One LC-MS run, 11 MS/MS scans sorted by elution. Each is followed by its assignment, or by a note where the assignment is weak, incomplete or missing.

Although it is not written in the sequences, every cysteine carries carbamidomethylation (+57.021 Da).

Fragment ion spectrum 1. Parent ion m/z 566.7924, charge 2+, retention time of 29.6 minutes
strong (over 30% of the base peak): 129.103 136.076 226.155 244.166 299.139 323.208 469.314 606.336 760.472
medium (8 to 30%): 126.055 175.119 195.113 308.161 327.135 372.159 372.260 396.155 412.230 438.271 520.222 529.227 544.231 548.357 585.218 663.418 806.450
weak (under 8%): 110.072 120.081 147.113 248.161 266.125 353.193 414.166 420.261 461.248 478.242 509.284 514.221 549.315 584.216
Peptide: YYSLPPHQK (prob. 99%)
Precursor mass error: -0.9 ppm | Bond coverage: 6 of 8 | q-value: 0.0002
Fragment annotation:
- 110.072: immonium H
- 129.103: y1-18
- 136.076: immonium Y
- 147.113: y1
- 299.139: a2
- 327.135: b2
- 396.155: b3-18
- 412.230: y3
- 414.166: b3
- 509.284: y4
- 606.336: y5
- 806.450: y7

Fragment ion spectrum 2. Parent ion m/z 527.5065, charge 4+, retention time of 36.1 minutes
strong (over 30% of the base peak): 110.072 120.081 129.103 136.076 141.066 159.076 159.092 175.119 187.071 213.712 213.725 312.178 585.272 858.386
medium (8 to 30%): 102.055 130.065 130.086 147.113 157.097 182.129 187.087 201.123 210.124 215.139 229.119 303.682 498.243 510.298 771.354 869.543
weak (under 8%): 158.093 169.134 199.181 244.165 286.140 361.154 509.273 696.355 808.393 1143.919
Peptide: GEVYKAQIM(ox)NVSWSADHR (prob. 90%)
Precursor mass error: +0.8 ppm | Bond coverage: 8 of 17 | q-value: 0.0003
Fragment annotation:
- 102.055: immonium E
- 110.072: immonium H
- 136.076: immonium Y
- 158.093: y1-17
- 159.076: a2
- 159.092: immonium W
- 175.119: y1
- 187.071: b2
- 201.123: internal EV-28
- 229.119: internal EV
- 286.140: b3
- 312.178: y2
- 361.154: internal M(ox)NV
- 498.243: y4
- 585.272: y5
- 771.354: y6
- 858.386: y7

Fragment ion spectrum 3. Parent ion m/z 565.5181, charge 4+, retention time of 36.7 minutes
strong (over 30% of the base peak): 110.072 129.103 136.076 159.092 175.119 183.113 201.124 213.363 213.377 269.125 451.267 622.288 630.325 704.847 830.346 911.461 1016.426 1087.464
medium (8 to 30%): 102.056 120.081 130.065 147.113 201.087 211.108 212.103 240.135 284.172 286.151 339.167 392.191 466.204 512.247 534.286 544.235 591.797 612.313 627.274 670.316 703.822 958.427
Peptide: EVQKYPNAELAWCQEEHK (prob. 90%)
Precursor mass error: +0.3 ppm | Bond coverage: 6 of 17 | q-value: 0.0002
Fragment annotation:
- 102.056: a1
- 110.072: immonium H
- 129.103: y1-18
- 136.076: immonium Y
- 147.113: y1
- 159.092: immonium W
- 201.124: a2
- 211.108: b2-18
- 284.172: y2
- 339.167: b3-18
- 544.235: y8^2+
- 630.325: b5-18
- 670.316: y5
- 830.346: y6
- 1016.426: y7
- 1087.464: y8

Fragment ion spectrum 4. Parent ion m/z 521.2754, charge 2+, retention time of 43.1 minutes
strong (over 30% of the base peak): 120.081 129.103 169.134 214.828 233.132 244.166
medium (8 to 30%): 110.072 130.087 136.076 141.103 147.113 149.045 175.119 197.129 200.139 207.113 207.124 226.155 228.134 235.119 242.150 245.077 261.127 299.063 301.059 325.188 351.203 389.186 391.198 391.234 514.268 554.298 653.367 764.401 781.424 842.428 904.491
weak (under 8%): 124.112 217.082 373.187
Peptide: M(ox)IQVYFPK (prob. 99%)
Precursor mass error: -0.2 ppm | Bond coverage: 6 of 7 | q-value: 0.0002
Fragment annotation:
- 120.081: immonium F
- 129.103: y1-18
- 130.087: y1-17
- 136.076: immonium Y
- 147.113: y1
- 197.129: b2-64
- 200.139: internal QV-28
- 226.155: y2-18
- 228.134: internal QV
- 233.132: a2
- 242.150: internal IQ
- 244.166: y2
- 261.127: b2
- 325.188: b3-64
- 389.186: b3
- 391.198: internal QVY
- 391.234: y3
- 554.298: y4
- 653.367: y5
- 764.401: y6-17
- 781.424: y6

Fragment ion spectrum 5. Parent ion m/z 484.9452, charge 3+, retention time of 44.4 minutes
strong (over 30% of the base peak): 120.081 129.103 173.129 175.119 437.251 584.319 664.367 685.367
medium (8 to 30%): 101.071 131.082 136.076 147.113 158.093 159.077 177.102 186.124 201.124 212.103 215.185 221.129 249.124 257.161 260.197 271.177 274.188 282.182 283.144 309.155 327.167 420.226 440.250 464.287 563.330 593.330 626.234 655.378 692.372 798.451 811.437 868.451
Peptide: SLKPTQLTFYVR (prob. 99%)
Precursor mass error: +0.1 ppm | Bond coverage: 7 of 11 | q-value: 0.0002
Fragment annotation:
- 101.071: immonium Q
- 120.081: immonium F
- 136.076: immonium Y
- 158.093: y1-17
- 173.129: a2
- 175.119: y1
- 201.124: b2
- 221.129: internal TF-28
- 249.124: internal TF
- 257.161: y2-17
- 274.188: y2
- 309.155: internal PTQ-18
- 327.167: internal PTQ
- 420.226: y3-17
- 437.251: y3
- 440.250: internal PTQL
- 584.319: y4
- 655.378: b6
- 685.367: y5
- 798.451: y6

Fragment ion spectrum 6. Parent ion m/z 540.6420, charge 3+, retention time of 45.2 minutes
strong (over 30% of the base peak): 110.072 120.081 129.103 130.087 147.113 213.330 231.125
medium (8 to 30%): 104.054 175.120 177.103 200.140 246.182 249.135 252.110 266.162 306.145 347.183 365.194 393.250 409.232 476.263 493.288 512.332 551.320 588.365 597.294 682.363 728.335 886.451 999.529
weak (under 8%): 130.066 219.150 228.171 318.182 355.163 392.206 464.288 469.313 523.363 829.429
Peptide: KHNLKLGFMSAFVK (prob. 99%)
Precursor mass error: +1.5 ppm | Bond coverage: 11 of 13 | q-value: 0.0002
Fragment annotation:
- 104.054: immonium M
- 110.072: immonium H
- 120.081: immonium F
- 129.103: y1-18
- 130.087: y1-17
- 147.113: y1
- 228.171: y2-18
- 246.182: y2
- 249.135: b2-17
- 252.110: internal HN
- 266.162: b2
- 306.145: internal SAF
- 318.182: internal LGF
- 365.194: internal HNL
- 393.250: y3
- 464.288: y4
- 469.313: internal NLKL
- 476.263: b4-17
- 493.288: b4
- 551.320: y5
- 682.363: y6
- 829.429: y7
- 886.451: y8
- 999.529: y9

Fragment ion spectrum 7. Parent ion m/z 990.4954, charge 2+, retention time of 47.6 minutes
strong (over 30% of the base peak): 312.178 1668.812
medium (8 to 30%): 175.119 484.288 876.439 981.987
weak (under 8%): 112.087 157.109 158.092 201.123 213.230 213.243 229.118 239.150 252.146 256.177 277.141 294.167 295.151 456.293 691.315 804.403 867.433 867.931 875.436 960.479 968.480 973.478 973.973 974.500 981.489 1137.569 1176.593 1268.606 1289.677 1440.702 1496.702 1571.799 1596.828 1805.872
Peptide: VEVRPMMYVALTYDHR (prob. 99%)
Precursor mass error: +0.3 ppm | Bond coverage: 10 of 15 | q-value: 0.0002
Fragment annotation:
- 112.087: immonium R-17
- 157.109: y1-18
- 158.092: y1-17
- 175.119: y1
- 201.123: a2
- 229.118: b2
- 256.177: internal VR
- 294.167: y2-18
- 295.151: y2-17
- 312.178: y2
- 456.293: a4
- 484.288: b4
- 691.315: y5
- 804.403: y6
- 867.433: y14-18^2+
- 867.931: y14-17^2+
- 875.436: y7
- 876.439: y14^2+
- 974.500: y8
- 981.489: p-18^2+
- 981.987: p-17^2+
- 1137.569: y9
- 1176.593: b10
- 1268.606: y10
- 1289.677: b11
- 1496.702: y12
- 1668.812: b14
- 1805.872: b15

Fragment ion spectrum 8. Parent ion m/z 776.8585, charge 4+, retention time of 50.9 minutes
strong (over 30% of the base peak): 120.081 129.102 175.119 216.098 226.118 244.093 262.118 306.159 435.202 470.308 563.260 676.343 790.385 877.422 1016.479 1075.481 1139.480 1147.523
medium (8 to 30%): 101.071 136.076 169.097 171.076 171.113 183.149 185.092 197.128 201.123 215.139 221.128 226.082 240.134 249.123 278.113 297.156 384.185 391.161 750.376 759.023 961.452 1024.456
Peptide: LKEAQNTCAMLTTFNEIDM(ox)SNIQEMR (prob. 90%)
Precursor mass error: -1.1 ppm | Bond coverage: 11 of 25 | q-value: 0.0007
Fragment annotation:
- 101.071: immonium Q
- 120.081: immonium F
- 175.119: y1
- 197.128: internal LT-18
- 215.139: internal LT
- 216.098: internal NT
- 221.128: internal TF-28
- 226.082: internal NE-18
- 244.093: internal NE
- 249.123: internal TF
- 262.118: internal FN
- 306.159: y2
- 391.161: internal FNE
- 435.202: y3
- 563.260: y4
- 676.343: y5
- 790.385: y6
- 877.422: y7
- 1016.479: b9
- 1024.456: y8
- 1075.481: y9-64
- 1139.480: y9
- 1147.523: b10

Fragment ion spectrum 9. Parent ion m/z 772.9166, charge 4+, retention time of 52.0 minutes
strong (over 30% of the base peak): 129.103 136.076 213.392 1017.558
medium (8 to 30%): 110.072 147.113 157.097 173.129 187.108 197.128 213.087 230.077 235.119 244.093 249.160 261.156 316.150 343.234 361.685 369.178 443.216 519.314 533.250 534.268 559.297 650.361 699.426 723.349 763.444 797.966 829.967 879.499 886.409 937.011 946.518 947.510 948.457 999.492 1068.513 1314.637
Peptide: QTIPHYYLSIDVNM(ox)GEVLLVRKELNK (prob. 60%)
Fragment annotation:
- 110.072: immonium H
- 129.103: y1-18
- 136.076: immonium Y
- 147.113: y1
- 213.087: b2-17
- 261.156: y2
- 316.150: internal SID
- 361.685: b6-18^2+
- 443.216: b7-18^2+
- 559.297: b5-18
- 699.426: y12^2+
- 723.349: b6-17
- 797.966: y14-64^2+
- 829.967: y14^2+
- 879.499: y15^2+
- 886.409: b7-17
- 937.011: y16^2+
- 999.492: b8-17
- 1314.637: b11-17

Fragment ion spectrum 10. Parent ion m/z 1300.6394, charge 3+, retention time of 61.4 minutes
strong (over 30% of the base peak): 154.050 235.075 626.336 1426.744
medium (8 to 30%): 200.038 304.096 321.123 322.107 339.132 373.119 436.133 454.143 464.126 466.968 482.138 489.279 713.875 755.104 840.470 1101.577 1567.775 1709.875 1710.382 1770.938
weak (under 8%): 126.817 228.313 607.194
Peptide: SM(ox)SCPSTGLTEDILTHIGNVASSVPVENFTIHGGLSR (prob. 90%)
Precursor mass error: +3.4 ppm | Bond coverage: 8 of 36 | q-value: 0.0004
Fragment annotation:
- 235.075: b2
- 304.096: b3-18
- 322.107: b3
- 454.143: a4
- 464.126: b4-18
- 482.138: b4
- 489.279: y5
- 626.336: y6
- 713.875: y13^2+
- 840.470: y8
- 1101.577: y10
- 1426.744: y13
- 1709.875: y33^2+
- 1710.382: y33^2+ isotope

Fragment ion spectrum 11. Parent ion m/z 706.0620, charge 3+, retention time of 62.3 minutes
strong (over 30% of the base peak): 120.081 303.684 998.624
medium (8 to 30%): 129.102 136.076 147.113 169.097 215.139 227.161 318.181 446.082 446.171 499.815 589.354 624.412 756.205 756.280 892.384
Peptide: FGLEGCEVLIPALKTIIDK (prob. 90%)
Precursor mass error: -0.4 ppm | Bond coverage: 5 of 18 | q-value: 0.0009
Fragment annotation:
- 120.081: immonium F
- 129.102: y1-18
- 147.113: y1
- 169.097: internal PA
- 215.139: internal TI
- 318.181: b3
- 446.171: internal GCEV
- 499.815: y9^2+
- 589.354: y5
- 892.384: b8
- 998.624: y9

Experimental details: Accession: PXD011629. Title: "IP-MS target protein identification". Monoclonal antibodies were used to immunoprecipitate their target proteins from cell culture extracts, maize or zebrafish tissue lysates. The specific bands, identified by comparison with a negative antibody control on SDS-PAGE and Western blot, were excised and analysed by LC-MS/MS to identify the antigen. Conditions of this sample: material: SDS-PAGE gel band of immunoprecipitate; treatment: immunoprecipitation with monoclonal antibody; extract: antibody pull-down, in-gel digest. Protease: trypsin. Fragmentation method: HCD.